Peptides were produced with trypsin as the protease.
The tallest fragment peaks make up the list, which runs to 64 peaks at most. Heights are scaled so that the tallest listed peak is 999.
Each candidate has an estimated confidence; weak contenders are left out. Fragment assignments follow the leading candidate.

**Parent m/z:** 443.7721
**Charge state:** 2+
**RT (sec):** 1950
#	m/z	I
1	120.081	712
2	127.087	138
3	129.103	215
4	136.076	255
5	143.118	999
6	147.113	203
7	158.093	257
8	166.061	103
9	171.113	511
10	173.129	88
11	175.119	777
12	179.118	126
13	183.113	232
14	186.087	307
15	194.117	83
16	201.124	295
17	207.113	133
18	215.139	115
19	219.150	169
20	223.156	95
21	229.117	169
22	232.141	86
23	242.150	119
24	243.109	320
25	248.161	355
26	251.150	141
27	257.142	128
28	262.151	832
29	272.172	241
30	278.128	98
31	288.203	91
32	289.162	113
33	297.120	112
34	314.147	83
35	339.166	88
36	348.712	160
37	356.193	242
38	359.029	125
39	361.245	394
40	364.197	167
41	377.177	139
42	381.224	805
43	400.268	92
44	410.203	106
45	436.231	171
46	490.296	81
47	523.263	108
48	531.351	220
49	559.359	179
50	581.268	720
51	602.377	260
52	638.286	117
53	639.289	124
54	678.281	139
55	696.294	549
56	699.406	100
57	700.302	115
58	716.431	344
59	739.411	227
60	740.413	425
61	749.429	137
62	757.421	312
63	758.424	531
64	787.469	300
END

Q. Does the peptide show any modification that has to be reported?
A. Modifications to report: none.

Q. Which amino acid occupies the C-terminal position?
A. Lysine, K.

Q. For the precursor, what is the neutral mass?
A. 885.530 Da, obtained as 2 × (m/z − 1.00728).

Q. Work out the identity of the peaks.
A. 147.113 y1 | 248.161 y2 | 361.245 y3 | 531.351 y5 | 716.431 y7 | 787.469 y8 | 171.113 b2 | 356.193 b4 | 129.103 y1-H2O | 699.406 y7-NH3 | 339.166 b4-NH3 | 143.118 a2 | 242.150 internal-AGI | 243.109 internal-NAG | 314.147 internal-ANAG

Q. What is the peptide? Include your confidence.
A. VANAGILTK (high)

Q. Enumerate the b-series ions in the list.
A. b2 and b4.

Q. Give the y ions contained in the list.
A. y1, y2, y3, y5, y7 and y8.

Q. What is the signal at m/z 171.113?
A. That's b2 at m/z 171.113, in other words the first 2 residues (VA), charge 1+.

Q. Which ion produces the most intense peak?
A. Peak m/z 143.118 -> a2: the first 2 residues (VA), charge 1+, minus CO.